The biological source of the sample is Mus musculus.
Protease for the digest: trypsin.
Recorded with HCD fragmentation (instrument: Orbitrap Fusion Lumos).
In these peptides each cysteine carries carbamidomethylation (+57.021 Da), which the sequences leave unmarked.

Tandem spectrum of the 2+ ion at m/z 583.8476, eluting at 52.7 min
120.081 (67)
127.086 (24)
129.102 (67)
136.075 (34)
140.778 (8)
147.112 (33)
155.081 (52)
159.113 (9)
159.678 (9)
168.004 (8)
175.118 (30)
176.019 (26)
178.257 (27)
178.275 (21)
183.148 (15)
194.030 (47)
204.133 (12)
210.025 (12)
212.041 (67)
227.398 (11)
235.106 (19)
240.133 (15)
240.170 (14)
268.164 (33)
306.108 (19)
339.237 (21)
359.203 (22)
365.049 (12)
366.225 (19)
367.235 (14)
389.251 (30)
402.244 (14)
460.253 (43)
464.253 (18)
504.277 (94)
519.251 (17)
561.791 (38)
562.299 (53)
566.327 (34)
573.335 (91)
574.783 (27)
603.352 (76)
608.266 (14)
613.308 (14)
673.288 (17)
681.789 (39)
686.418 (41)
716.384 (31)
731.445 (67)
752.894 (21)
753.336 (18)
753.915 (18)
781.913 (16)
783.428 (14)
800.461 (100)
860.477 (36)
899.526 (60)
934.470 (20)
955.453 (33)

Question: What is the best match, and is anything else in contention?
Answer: GPIVNIITPSR - 99%

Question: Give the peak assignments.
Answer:
y1 +R: 175.118
y3 +PS: 359.203
y4 +T: 460.253
y5 +I: 573.335
y6 +I: 686.418
y7 +N: 800.461
y8 +V: 899.526
b2 +GP: 155.081
b3 +I: 268.164
b4 +V: 367.235
y7-NH3: 783.428
b5-NH3: 464.253
a2: 127.086
a3: 240.170
a4: 339.237